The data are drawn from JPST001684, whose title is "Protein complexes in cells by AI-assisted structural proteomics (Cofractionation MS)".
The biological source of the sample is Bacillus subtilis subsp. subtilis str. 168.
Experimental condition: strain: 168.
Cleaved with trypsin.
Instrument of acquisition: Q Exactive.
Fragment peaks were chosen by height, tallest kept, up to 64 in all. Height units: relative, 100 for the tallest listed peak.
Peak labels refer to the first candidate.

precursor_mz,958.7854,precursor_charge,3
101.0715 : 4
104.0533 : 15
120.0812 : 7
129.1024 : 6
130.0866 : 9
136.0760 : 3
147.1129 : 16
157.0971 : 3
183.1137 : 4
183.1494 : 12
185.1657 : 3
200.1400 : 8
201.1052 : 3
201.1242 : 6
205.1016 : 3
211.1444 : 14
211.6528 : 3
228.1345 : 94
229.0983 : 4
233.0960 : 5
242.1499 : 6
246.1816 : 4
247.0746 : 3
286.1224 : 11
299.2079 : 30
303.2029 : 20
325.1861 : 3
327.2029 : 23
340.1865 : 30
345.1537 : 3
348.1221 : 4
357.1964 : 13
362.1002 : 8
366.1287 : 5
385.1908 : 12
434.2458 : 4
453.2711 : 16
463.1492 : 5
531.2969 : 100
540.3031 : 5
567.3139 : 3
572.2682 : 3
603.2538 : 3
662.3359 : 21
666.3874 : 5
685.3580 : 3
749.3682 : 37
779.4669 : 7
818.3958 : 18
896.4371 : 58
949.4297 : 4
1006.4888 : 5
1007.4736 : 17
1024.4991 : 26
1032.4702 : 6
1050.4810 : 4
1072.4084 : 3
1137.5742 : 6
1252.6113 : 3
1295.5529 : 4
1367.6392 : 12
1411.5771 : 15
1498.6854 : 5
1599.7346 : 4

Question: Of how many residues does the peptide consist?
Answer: It has 26 residues.

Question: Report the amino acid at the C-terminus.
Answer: It is lysine (K).

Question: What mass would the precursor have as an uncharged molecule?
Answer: The value is 2873.334 Da, the product of (m/z − 1.00728) and 3.

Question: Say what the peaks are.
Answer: 147.11 -> y1 +K | 246.18 -> y2 +V | 303.20 -> y3 +G | 434.25 -> y4 +M | 531.30 -> y5 +P | 662.34 -> y6 +M | 749.37 -> y7 +S | 896.44 -> y8 +F | 1024.50 -> y9 +Q | 1137.57 -> y10 +L | 1252.61 -> y11 +D | 1367.64 -> y12 +D | 1498.69 -> y13 +M | 1599.73 -> y14 +T | 228.13 -> b3 +GGL | 327.20 -> b4 +V | 666.39 -> b7 +PLE | 779.47 -> b8 +L | 129.10 -> y1-H2O | 130.09 -> y1-NH3 | 1006.49 -> y9-H2O | 1007.47 -> y9-NH3 | 200.14 -> a3 | 299.21 -> a4 | 157.10 -> internal GV | 183.11 -> internal LS-H2O | 183.15 -> internal PL-CO | 201.12 -> internal LS | 205.10 -> internal MT-CO | 211.14 -> internal PL | 233.10 -> internal MT | 242.15 -> internal LQ | 247.07 -> internal DM | 286.12 -> internal PMG | 340.19 -> internal PLE | 348.12 -> internal DMT | 362.10 -> internal MDD | 366.13 -> internal SYD | 385.19 -> internal PMGV | 453.27 -> internal PLEL | 463.15 -> internal TMDD | 540.30 -> internal PLELS | 101.07 -> immonium Q | 104.05 -> immonium M | 120.08 -> immonium F | 136.08 -> immonium Y

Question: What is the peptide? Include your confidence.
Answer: GGLVPLELSYDMTMDDLQFSMPMGVK
P(correct): 99%

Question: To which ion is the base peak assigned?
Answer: m/z 531.2969 is due to y5, that is, the last 5 residues (PMGVK), charge 1+.

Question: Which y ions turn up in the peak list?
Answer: y1, y2, y3, y4, y5, y6, y7, y8, y9, y10, y11, y12, y13 and y14.

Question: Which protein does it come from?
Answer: Putative adenine deaminase YerA (yerA, O34909), residues 380 to 405.

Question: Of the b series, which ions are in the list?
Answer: b3, b4, b7 and b8.